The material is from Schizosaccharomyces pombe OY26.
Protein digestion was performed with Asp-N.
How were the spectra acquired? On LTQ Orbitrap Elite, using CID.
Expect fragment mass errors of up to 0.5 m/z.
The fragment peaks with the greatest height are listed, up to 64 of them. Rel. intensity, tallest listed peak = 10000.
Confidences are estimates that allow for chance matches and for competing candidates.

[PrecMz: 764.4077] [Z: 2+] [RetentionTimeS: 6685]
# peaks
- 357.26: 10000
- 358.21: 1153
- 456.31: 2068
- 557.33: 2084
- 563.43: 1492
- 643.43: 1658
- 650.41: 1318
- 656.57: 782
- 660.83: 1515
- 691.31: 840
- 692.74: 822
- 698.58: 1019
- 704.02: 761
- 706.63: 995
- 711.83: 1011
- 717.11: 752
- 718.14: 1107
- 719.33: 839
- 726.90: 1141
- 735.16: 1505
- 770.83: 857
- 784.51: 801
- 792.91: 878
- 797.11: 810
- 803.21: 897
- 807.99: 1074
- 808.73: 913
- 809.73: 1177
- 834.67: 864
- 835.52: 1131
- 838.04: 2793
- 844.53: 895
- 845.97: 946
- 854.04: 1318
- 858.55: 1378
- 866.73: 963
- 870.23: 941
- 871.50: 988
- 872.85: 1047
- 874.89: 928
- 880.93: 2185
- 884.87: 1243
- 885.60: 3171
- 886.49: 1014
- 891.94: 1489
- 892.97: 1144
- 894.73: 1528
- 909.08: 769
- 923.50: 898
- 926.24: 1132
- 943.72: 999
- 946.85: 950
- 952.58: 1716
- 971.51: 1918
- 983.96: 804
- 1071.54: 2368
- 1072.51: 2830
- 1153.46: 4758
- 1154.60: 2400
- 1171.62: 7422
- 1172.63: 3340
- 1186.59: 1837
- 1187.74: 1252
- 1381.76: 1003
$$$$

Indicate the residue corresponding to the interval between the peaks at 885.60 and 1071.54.
The spacing of 185.94 matches tryptophan (W), whose residue mass is 186.08.

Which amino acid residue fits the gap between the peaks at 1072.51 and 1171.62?
For a gap of 99.11, the match is valine (V), with residue mass 99.07.

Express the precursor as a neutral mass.
The value is 1526.801 Da, the product of (m/z − 1.00728) and 2.

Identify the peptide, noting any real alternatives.
DILDWDNVTVPLK
Reliability: 99%

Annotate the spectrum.
357.26 -> y3; 358.21 -> y3 13C; 456.31 -> y4; 557.33 -> y5; 643.43 -> b5; 650.41 -> y11 2+; 656.57 -> y6; 885.60 -> y8; 886.49 -> y8 13C; 971.51 -> b8; 1071.54 -> y9; 1072.51 -> b9; 1171.62 -> b10; 1172.63 -> b10 13C; 1186.59 -> y10; 1187.74 -> y10 13C; 1381.76 -> b12

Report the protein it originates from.
Uncharacterized FAD-binding protein C17H9.12c (SPAC17H9.12c, O13809), residues 209 to 221.